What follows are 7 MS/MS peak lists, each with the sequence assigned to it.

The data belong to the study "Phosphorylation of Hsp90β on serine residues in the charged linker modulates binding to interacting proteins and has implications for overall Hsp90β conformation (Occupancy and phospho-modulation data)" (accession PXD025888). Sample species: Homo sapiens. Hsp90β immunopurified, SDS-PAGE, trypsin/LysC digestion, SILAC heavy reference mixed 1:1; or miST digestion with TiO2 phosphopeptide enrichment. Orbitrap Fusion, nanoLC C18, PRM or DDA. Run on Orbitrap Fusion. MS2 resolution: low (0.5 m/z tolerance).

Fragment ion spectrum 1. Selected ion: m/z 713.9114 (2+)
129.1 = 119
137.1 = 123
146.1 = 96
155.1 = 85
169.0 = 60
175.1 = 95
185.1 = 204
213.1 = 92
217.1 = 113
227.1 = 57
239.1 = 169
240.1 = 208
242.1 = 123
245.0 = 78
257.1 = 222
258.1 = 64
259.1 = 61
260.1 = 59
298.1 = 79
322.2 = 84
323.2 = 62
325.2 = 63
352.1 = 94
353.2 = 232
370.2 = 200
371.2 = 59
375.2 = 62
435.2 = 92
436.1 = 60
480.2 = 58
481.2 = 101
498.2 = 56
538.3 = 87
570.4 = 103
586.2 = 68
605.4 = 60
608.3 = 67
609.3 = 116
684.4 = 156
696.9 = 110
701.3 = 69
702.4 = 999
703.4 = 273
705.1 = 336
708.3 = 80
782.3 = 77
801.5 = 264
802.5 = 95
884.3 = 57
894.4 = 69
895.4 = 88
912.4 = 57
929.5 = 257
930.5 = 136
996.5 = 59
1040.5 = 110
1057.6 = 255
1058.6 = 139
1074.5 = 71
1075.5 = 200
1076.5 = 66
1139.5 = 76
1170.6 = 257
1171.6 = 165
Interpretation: QQLQQVPGLLHR(+10.01), 99%
Bond coverage: 9 of 11
From protein: Tubulin--tyrosine ligase-like protein 12 (TTLL12, Q14166)
Residues: 133-144
Species: Homo sapiens
Labelled peaks:
129.1 = 119 unknown
137.1 = 123 unknown
146.1 = 96 unknown
155.1 = 85 unknown
169.0 = 60 unknown
175.1 = 95 unknown
185.1 = 204 y1
213.1 = 92 unknown
217.1 = 113 unknown
227.1 = 57 unknown
239.1 = 169 b2-H2O
240.1 = 208 b2-NH3
242.1 = 123 unknown
245.0 = 78 unknown
257.1 = 222 b2
258.1 = 64 unknown
259.1 = 61 unknown
260.1 = 59 unknown
298.1 = 79 unknown
322.2 = 84 y2
323.2 = 62 unknown
325.2 = 63 unknown
352.1 = 94 b3-H2O
353.2 = 232 b3-NH3
370.2 = 200 b3
371.2 = 59 b3 isotope
375.2 = 62 unknown
435.2 = 92 y3
436.1 = 60 unknown
480.2 = 58 b4-H2O
481.2 = 101 b4-NH3
498.2 = 56 b4
538.3 = 87 unknown
570.4 = 103 unknown
586.2 = 68 unknown
605.4 = 60 y5
608.3 = 67 b5-H2O
609.3 = 116 b5-NH3
684.4 = 156 y6-H2O
696.9 = 110 unknown
701.3 = 69 unknown
702.4 = 999 y6
703.4 = 273 y6 isotope
705.1 = 336 p-H2O²⁺
708.3 = 80 b6-NH3
782.3 = 77 unknown
801.5 = 264 y7
802.5 = 95 y7 isotope
884.3 = 57 unknown
894.4 = 69 unknown
895.4 = 88 unknown
912.4 = 57 y8-NH3
929.5 = 257 y8
930.5 = 136 y8 isotope
996.5 = 59 unknown
1040.5 = 110 y9-NH3
1057.6 = 255 y9
1058.6 = 139 y9 isotope
1074.5 = 71 unknown
1075.5 = 200 unknown
1076.5 = 66 unknown
1139.5 = 76 unknown
1170.6 = 257 y10
1171.6 = 165 y10 isotope

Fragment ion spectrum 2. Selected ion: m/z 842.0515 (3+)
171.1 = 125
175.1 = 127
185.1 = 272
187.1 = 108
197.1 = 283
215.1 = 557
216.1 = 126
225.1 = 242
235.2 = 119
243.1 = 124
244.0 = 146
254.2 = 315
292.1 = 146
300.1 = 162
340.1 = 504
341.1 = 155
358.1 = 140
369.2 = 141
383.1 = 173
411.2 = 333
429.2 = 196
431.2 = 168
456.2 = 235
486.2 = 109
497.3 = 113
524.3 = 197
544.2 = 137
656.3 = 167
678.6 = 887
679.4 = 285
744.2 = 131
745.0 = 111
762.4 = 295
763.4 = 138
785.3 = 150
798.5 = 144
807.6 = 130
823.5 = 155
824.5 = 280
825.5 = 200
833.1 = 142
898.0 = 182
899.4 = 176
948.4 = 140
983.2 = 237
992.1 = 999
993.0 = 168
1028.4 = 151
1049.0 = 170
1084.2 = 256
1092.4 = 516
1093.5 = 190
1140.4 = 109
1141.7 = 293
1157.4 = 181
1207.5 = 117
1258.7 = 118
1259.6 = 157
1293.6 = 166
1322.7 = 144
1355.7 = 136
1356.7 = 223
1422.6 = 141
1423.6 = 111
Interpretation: ELDAISTNEEEK(+8.01)EENEAESDVK(+8.01), 99%
Bond coverage: 16 of 21
From protein: DNA primase small subunit (PRIM1, P49642)
Residues: 356-377
Species: Homo sapiens
Labelled peaks:
171.1 = 125 unknown
175.1 = 127 unknown
185.1 = 272 y3²⁺
187.1 = 108 unknown
197.1 = 283 unknown
215.1 = 557 a2
216.1 = 126 unknown
225.1 = 242 b2-H2O
235.2 = 119 unknown
243.1 = 124 b2
244.0 = 146 unknown
254.2 = 315 y2
292.1 = 146 unknown
300.1 = 162 unknown
340.1 = 504 b3-H2O
341.1 = 155 unknown
358.1 = 140 b3
369.2 = 141 y3
383.1 = 173 unknown
411.2 = 333 b4-H2O
429.2 = 196 b4
431.2 = 168 unknown
456.2 = 235 y4
486.2 = 109 unknown
497.3 = 113 unknown
524.3 = 197 b5-H2O
544.2 = 137 unknown
656.3 = 167 y6
678.6 = 887 unknown
679.4 = 285 unknown
744.2 = 131 unknown
745.0 = 111 unknown
762.4 = 295 unknown
763.4 = 138 unknown
785.3 = 150 y7
798.5 = 144 unknown
807.6 = 130 unknown
823.5 = 155 unknown
824.5 = 280 unknown
825.5 = 200 unknown
833.1 = 142 unknown
898.0 = 182 y15²⁺
899.4 = 176 y8
948.4 = 140 y16²⁺
983.2 = 237 unknown
992.1 = 999 y17²⁺
993.0 = 168 unknown
1028.4 = 151 y9
1049.0 = 170 unknown
1084.2 = 256 y19²⁺
1092.4 = 516 unknown
1093.5 = 190 unknown
1140.4 = 109 y10-NH3
1141.7 = 293 y20²⁺
1157.4 = 181 y10
1207.5 = 117 unknown
1258.7 = 118 unknown
1259.6 = 157 unknown
1293.6 = 166 y11
1322.7 = 144 unknown
1355.7 = 136 unknown
1356.7 = 223 unknown
1422.6 = 141 y12
1423.6 = 111 y12 isotope

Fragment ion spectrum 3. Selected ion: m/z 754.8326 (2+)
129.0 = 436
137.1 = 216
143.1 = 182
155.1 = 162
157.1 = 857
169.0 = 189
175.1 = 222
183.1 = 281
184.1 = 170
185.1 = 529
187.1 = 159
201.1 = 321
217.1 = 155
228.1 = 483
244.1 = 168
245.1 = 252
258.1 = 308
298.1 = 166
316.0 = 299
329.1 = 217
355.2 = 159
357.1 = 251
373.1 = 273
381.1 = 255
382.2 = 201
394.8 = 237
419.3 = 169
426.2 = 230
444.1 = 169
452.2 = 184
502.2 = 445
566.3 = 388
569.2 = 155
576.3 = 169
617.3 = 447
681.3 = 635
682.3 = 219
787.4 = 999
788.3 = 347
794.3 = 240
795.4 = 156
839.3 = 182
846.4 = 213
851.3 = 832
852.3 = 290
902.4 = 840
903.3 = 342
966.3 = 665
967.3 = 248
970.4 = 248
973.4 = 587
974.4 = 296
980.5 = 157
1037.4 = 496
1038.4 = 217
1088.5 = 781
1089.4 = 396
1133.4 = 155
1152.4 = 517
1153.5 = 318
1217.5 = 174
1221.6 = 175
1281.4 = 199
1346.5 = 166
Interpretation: VGAEDADGIDM(+15.99)AYR(+10.01), 99%
Bond coverage: 11 of 13
From protein: Alanine--tRNA ligase, cytoplasmic (AARS1, P49588)
Residues: 283-296
Species: Homo sapiens
Labelled peaks:
129.0 = 436 a2
137.1 = 216 unknown
143.1 = 182 unknown
155.1 = 162 unknown
157.1 = 857 b2
169.0 = 189 unknown
175.1 = 222 unknown
183.1 = 281 unknown
184.1 = 170 unknown
185.1 = 529 y1
187.1 = 159 unknown
201.1 = 321 unknown
217.1 = 155 unknown
228.1 = 483 b3
244.1 = 168 unknown
245.1 = 252 unknown
258.1 = 308 unknown
298.1 = 166 unknown
316.0 = 299 unknown
329.1 = 217 a4
355.2 = 159 unknown
357.1 = 251 b4
373.1 = 273 unknown
381.1 = 255 unknown
382.2 = 201 unknown
394.8 = 237 unknown
419.3 = 169 y3
426.2 = 230 y7²⁺
444.1 = 169 a5
452.2 = 184 unknown
502.2 = 445 unknown
566.3 = 388 y4
569.2 = 155 unknown
576.3 = 169 unknown
617.3 = 447 unknown
681.3 = 635 y5
682.3 = 219 y5 isotope
787.4 = 999 unknown
788.3 = 347 unknown
794.3 = 240 y6
795.4 = 156 y6 isotope
839.3 = 182 unknown
846.4 = 213 unknown
851.3 = 832 y7
852.3 = 290 y7 isotope
902.4 = 840 unknown
903.3 = 342 unknown
966.3 = 665 y8
967.3 = 248 y8 isotope
970.4 = 248 unknown
973.4 = 587 unknown
974.4 = 296 unknown
980.5 = 157 unknown
1037.4 = 496 y9
1038.4 = 217 y9 isotope
1088.5 = 781 unknown
1089.4 = 396 unknown
1133.4 = 155 unknown
1152.4 = 517 y10
1153.5 = 318 y10 isotope
1217.5 = 174 unknown
1221.6 = 175 unknown
1281.4 = 199 y11
1346.5 = 166 unknown

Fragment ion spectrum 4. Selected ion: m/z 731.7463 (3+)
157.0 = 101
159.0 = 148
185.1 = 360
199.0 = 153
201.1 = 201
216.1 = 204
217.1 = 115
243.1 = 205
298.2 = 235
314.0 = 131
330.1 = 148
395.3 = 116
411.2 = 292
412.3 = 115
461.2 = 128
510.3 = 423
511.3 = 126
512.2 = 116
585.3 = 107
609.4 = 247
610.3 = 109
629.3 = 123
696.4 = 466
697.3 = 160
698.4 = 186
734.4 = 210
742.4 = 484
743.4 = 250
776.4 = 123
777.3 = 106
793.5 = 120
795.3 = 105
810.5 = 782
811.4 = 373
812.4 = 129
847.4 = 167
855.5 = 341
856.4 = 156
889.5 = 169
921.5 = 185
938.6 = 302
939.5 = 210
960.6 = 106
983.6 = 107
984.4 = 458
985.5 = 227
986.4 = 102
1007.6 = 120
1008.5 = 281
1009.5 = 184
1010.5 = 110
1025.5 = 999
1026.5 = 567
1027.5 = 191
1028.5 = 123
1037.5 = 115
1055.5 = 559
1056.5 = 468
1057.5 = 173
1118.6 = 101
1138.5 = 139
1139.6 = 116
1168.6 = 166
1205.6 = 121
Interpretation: K(+8.01)FESEILEAISQNSVVIIR(+10.01), 99%
Bond coverage: 15 of 18
From protein: ATP-dependent RNA helicase A (DHX9, Q08211)
Residues: 392-410
Species: Homo sapiens
Labelled peaks:
157.0 = 101 unknown
159.0 = 148 unknown
185.1 = 360 y1
199.0 = 153 unknown
201.1 = 201 unknown
216.1 = 204 unknown
217.1 = 115 unknown
243.1 = 205 unknown
298.2 = 235 y2
314.0 = 131 unknown
330.1 = 148 unknown
395.3 = 116 unknown
411.2 = 292 y3
412.3 = 115 y3 isotope
461.2 = 128 unknown
510.3 = 423 y4
511.3 = 126 y4 isotope
512.2 = 116 unknown
585.3 = 107 b10²⁺
609.4 = 247 y5
610.3 = 109 y5 isotope
629.3 = 123 b5
696.4 = 466 y6
697.3 = 160 y6 isotope
698.4 = 186 unknown
734.4 = 210 unknown
742.4 = 484 b6
743.4 = 250 b6 isotope
776.4 = 123 unknown
777.3 = 106 unknown
793.5 = 120 unknown
795.3 = 105 unknown
810.5 = 782 y7
811.4 = 373 y7 isotope
812.4 = 129 unknown
847.4 = 167 y15²⁺
855.5 = 341 b7
856.4 = 156 b7 isotope
889.5 = 169 unknown
921.5 = 185 y8-NH3
938.6 = 302 y8
939.5 = 210 y8 isotope
960.6 = 106 unknown
983.6 = 107 unknown
984.4 = 458 b8
985.5 = 227 b8 isotope
986.4 = 102 unknown
1007.6 = 120 unknown
1008.5 = 281 y9-NH3
1009.5 = 184 y9-NH3 isotope
1010.5 = 110 unknown
1025.5 = 999 y9
1026.5 = 567 y9 isotope
1027.5 = 191 unknown
1028.5 = 123 unknown
1037.5 = 115 b9-H2O
1055.5 = 559 b9
1056.5 = 468 b9 isotope
1057.5 = 173 unknown
1118.6 = 101 unknown
1138.5 = 139 y10
1139.6 = 116 y10 isotope
1168.6 = 166 b10
1205.6 = 121 unknown

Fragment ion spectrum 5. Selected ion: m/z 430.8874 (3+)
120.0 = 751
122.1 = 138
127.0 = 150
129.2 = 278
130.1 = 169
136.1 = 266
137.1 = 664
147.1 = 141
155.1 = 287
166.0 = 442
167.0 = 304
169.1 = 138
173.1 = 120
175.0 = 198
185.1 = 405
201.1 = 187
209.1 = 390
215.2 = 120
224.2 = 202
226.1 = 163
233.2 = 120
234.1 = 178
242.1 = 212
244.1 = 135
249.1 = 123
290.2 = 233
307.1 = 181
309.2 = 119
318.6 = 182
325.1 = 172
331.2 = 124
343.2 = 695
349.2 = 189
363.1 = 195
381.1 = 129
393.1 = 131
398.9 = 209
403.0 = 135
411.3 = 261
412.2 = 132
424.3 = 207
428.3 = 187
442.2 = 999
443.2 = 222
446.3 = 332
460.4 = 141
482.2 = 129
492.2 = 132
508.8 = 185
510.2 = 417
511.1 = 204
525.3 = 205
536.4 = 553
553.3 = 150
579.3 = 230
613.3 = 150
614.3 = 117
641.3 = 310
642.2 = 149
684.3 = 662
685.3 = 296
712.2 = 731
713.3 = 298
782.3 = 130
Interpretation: VR(+10.01)DEMAHVTGR(+10.01), 99%
Bond coverage: 8 of 10
From protein: Protein argonaute-3 (AGO3, Q9H9G7)
Residues: 402-412
Species: Homo sapiens
Labelled peaks:
120.0 = 751 unknown
122.1 = 138 unknown
127.0 = 150 unknown
129.2 = 278 unknown
130.1 = 169 unknown
136.1 = 266 unknown
137.1 = 664 unknown
147.1 = 141 unknown
155.1 = 287 unknown
166.0 = 442 unknown
167.0 = 304 unknown
169.1 = 138 unknown
173.1 = 120 unknown
175.0 = 198 unknown
185.1 = 405 y1
201.1 = 187 unknown
209.1 = 390 unknown
215.2 = 120 unknown
224.2 = 202 unknown
226.1 = 163 unknown
233.2 = 120 unknown
234.1 = 178 unknown
242.1 = 212 y2
244.1 = 135 unknown
249.1 = 123 b2-NH3
290.2 = 233 y5²⁺
307.1 = 181 unknown
309.2 = 119 unknown
318.6 = 182 unknown
325.1 = 172 unknown
331.2 = 124 unknown
343.2 = 695 y3
349.2 = 189 unknown
363.1 = 195 b3-H2O
381.1 = 129 b3
393.1 = 131 unknown
398.9 = 209 unknown
403.0 = 135 unknown
411.3 = 261 unknown
412.2 = 132 unknown
424.3 = 207 unknown
428.3 = 187 unknown
442.2 = 999 y4
443.2 = 222 y4 isotope
446.3 = 332 unknown
460.4 = 141 unknown
482.2 = 129 a4
492.2 = 132 b4-H2O
508.8 = 185 unknown
510.2 = 417 b4
511.1 = 204 unknown
525.3 = 205 b9²⁺
536.4 = 553 unknown
553.3 = 150 unknown
579.3 = 230 y5
613.3 = 150 unknown
614.3 = 117 unknown
641.3 = 310 b5
642.2 = 149 b5 isotope
684.3 = 662 unknown
685.3 = 296 unknown
712.2 = 731 b6
713.3 = 298 b6 isotope
782.3 = 130 unknown

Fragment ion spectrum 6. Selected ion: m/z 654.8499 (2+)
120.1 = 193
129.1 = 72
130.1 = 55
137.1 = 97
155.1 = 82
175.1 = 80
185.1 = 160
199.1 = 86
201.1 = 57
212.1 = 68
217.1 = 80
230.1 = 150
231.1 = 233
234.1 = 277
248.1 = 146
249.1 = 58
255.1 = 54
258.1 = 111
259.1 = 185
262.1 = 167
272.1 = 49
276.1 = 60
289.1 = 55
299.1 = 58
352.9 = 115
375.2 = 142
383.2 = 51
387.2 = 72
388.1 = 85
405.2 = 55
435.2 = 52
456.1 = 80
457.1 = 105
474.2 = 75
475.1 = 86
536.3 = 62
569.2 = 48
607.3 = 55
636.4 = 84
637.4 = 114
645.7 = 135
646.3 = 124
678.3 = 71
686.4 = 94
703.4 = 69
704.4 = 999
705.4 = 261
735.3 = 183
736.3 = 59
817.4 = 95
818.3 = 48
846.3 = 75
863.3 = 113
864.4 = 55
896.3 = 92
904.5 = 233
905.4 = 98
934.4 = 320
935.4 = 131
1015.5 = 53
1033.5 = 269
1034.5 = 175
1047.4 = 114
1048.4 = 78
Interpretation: QFESLPATHIR(+10.01), 99%
Bond coverage: 8 of 10
From protein: Metastasis-associated protein MTA2 (MTA2, O94776)
Residues: 93-103
Species: Homo sapiens
Labelled peaks:
120.1 = 193 imm. F
129.1 = 72 unknown
130.1 = 55 unknown
137.1 = 97 unknown
155.1 = 82 unknown
175.1 = 80 unknown
185.1 = 160 y1
199.1 = 86 unknown
201.1 = 57 unknown
212.1 = 68 unknown
217.1 = 80 unknown
230.1 = 150 unknown
231.1 = 233 unknown
234.1 = 277 unknown
248.1 = 146 a2
249.1 = 58 unknown
255.1 = 54 unknown
258.1 = 111 b2-H2O
259.1 = 185 b2-NH3
262.1 = 167 unknown
272.1 = 49 unknown
276.1 = 60 b2
289.1 = 55 unknown
299.1 = 58 unknown
352.9 = 115 y6²⁺
375.2 = 142 unknown
383.2 = 51 unknown
387.2 = 72 b3-H2O
388.1 = 85 b3-NH3
405.2 = 55 b3
435.2 = 52 y3
456.1 = 80 unknown
457.1 = 105 unknown
474.2 = 75 b4-H2O
475.1 = 86 b4-NH3
536.3 = 62 y4
569.2 = 48 unknown
607.3 = 55 y5
636.4 = 84 unknown
637.4 = 114 unknown
645.7 = 135 p-H2O²⁺
646.3 = 124 unknown
678.3 = 71 unknown
686.4 = 94 y6-H2O
703.4 = 69 unknown
704.4 = 999 y6
705.4 = 261 y6 isotope
735.3 = 183 unknown
736.3 = 59 unknown
817.4 = 95 y7
818.3 = 48 y7 isotope
846.3 = 75 a8
863.3 = 113 unknown
864.4 = 55 unknown
896.3 = 92 unknown
904.5 = 233 y8
905.4 = 98 y8 isotope
934.4 = 320 unknown
935.4 = 131 unknown
1015.5 = 53 y9-H2O
1033.5 = 269 y9
1034.5 = 175 y9 isotope
1047.4 = 114 unknown
1048.4 = 78 unknown

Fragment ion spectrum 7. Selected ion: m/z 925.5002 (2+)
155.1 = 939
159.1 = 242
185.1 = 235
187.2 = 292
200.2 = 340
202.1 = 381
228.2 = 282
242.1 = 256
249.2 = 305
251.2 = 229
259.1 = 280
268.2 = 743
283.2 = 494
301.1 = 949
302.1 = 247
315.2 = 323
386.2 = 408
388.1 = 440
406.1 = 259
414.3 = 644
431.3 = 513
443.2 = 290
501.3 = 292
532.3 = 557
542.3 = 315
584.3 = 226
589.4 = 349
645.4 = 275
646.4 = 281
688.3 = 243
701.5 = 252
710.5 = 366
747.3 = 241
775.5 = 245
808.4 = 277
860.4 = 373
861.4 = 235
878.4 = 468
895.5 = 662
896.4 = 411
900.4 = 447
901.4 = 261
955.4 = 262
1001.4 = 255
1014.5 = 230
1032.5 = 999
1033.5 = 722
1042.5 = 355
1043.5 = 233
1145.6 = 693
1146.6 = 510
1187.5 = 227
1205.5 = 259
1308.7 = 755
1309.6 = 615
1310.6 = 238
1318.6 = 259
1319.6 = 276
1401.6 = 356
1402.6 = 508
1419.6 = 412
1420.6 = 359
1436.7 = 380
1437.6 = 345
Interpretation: VSNLQYLHSYLTYIK(+8.01), 99%
Bond coverage: 13 of 14
From protein: Signal recognition particle subunit SRP68 (SRP68, Q9UHB9)
Residues: 373-387
Species: Homo sapiens
Labelled peaks:
155.1 = 939 y1
159.1 = 242 a2
185.1 = 235 unknown
187.2 = 292 b2
200.2 = 340 unknown
202.1 = 381 unknown
228.2 = 282 unknown
242.1 = 256 unknown
249.2 = 305 unknown
251.2 = 229 y2-NH3
259.1 = 280 unknown
268.2 = 743 y2
283.2 = 494 b3-H2O
301.1 = 949 b3
302.1 = 247 unknown
315.2 = 323 unknown
386.2 = 408 a4
388.1 = 440 unknown
406.1 = 259 unknown
414.3 = 644 b4
431.3 = 513 y3
443.2 = 290 unknown
501.3 = 292 unknown
532.3 = 557 y4
542.3 = 315 b5
584.3 = 226 unknown
589.4 = 349 unknown
645.4 = 275 y5
646.4 = 281 unknown
688.3 = 243 b6-NH3
701.5 = 252 unknown
710.5 = 366 b12²⁺
747.3 = 241 unknown
775.5 = 245 y12²⁺
808.4 = 277 y6
860.4 = 373 unknown
861.4 = 235 unknown
878.4 = 468 unknown
895.5 = 662 y7
896.4 = 411 y7 isotope
900.4 = 447 unknown
901.4 = 261 unknown
955.4 = 262 b8
1001.4 = 255 unknown
1014.5 = 230 a9 or y8-H2O
1032.5 = 999 y8
1033.5 = 722 y8 isotope
1042.5 = 355 b9
1043.5 = 233 b9 isotope
1145.6 = 693 y9
1146.6 = 510 y9 isotope
1187.5 = 227 b10-H2O
1205.5 = 259 b10
1308.7 = 755 y10
1309.6 = 615 y10 isotope
1310.6 = 238 unknown
1318.6 = 259 b11
1319.6 = 276 unknown
1401.6 = 356 unknown
1402.6 = 508 unknown
1419.6 = 412 b12
1420.6 = 359 b12 isotope
1436.7 = 380 y11
1437.6 = 345 y11 isotope